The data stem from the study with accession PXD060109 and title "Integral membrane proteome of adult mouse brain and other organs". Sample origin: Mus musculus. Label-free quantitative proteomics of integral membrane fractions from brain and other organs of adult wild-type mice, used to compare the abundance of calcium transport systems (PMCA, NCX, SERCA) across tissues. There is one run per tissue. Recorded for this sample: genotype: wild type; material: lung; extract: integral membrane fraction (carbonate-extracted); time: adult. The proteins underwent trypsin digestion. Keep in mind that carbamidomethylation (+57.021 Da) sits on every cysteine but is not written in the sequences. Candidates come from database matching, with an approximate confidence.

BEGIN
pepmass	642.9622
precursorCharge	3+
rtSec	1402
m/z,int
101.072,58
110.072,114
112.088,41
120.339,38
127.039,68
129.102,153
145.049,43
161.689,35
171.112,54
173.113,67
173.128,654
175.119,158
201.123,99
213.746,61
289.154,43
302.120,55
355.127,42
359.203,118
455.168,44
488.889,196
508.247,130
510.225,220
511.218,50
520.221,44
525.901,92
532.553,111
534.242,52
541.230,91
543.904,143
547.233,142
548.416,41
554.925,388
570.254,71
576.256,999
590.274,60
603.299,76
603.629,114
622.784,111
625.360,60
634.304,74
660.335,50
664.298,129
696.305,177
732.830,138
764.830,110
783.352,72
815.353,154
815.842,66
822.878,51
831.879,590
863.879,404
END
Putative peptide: TVPTHM[+15.9949]NDQNREEPSR, 0.99
Molecular formula: C76H123N27O30S
Theoretical neutral mass: 1925.8650 Da
Mass error: -0.1 ppm
Intensity explained: 62%
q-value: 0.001
Neutral mass: 1925.865 Da
Fragment assignments: 101.072: immonium Q, 110.072: immonium H, 112.088: immonium R-NH3, 173.128: a(2)+, 175.119: y(1)+, 201.123: b(2)+, 359.203: y(3)+, 508.247: y(8)++, 543.904: y(13)+++, 576.256: y(14)+++, 622.784: y(10)++, 664.298: y(11)-CH4SO++, 696.305: y(11)++, 732.830: y(12)-CH4SO++, 764.830: y(12)++, 783.352: y(13)-CH4SO++, 815.353: y(13)++, 831.879: y(14)-CH4SO++, 863.879: y(14)++